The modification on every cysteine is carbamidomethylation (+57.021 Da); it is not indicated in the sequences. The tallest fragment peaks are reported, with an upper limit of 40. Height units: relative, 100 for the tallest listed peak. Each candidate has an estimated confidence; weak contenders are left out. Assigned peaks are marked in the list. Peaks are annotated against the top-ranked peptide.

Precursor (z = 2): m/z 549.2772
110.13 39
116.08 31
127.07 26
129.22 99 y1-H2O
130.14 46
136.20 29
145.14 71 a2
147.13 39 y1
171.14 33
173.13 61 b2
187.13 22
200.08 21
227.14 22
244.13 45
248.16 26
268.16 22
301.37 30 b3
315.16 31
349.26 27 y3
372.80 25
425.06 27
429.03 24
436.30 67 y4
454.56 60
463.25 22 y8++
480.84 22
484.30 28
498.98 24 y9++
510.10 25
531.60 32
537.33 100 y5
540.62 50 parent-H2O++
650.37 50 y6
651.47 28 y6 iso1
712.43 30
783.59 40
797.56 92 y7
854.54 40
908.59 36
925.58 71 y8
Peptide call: TAQFITSSDK, 0.99
Modifications: none
Error: -0.2 ppm
Explained intensity: 51%
Bond coverage: 8 of 9
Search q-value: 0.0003
Species: Deinococcus radiodurans
Residues the ladder does not order: S8-D9

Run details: The digest was prepared with trypsin. The peptide ions were fragmented by HCD. Fragment m/z values are accurate only to about 0.5.